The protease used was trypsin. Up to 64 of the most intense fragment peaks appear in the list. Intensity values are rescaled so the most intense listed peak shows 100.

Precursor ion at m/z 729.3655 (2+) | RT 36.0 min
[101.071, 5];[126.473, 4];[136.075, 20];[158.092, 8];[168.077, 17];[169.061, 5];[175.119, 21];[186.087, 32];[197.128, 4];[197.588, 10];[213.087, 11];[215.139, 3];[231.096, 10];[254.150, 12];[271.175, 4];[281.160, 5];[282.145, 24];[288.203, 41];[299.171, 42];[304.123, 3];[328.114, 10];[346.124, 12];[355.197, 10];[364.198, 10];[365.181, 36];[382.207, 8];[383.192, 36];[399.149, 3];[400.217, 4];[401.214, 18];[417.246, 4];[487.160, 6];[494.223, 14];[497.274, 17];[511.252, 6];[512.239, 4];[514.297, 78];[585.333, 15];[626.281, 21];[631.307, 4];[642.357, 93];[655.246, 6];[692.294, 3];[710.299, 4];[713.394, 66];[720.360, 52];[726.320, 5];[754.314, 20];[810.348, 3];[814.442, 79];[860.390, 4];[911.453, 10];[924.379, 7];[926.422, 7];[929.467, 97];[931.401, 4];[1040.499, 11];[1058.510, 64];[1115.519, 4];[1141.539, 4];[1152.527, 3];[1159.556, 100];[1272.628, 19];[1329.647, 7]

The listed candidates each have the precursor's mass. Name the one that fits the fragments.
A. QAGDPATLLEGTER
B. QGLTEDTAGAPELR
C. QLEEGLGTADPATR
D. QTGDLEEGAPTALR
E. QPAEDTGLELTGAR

Candidate B. The b and y ion matches total 2 for A, 14 for B, 2 for C, 4 for D and 2 for E.

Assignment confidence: confident
Matched peaks: 101.07 (a1), 158.09 (a2), 168.08 (b2-H2O), 169.06 (b2-NH3), 175.12 (y1), 186.09 (b2), 197.13 (int(LT-H2O)), 213.09 (int(TE-H2O)), 215.14 (int(LT)), 231.10 (int(TE)), 271.18 (a3), 281.16 (b3-H2O), 282.15 (b3-NH3), 288.20 (y2), 299.17 (b3), 328.11 (int(TED-H2O)), 346.12 (int(TED)), 382.21 (b4-H2O), 383.19 (b4-NH3), 400.22 (b4), 417.25 (y3), 497.27 (y4-NH3), 511.25 (b5-H2O), 512.24 (b5-NH3), 514.30 (y4), 585.33 (y5), 626.28 (b6-H2O), 642.36 (y6), 713.39 (y7), 720.36 (precursor-H2O^2), 814.44 (y8), 911.45 (y9-H2O), 926.42 (b10-H2O), 929.47 (y9), 1040.50 (y10-H2O), 1058.51 (y10), 1141.54 (y11-H2O), 1159.56 (y11)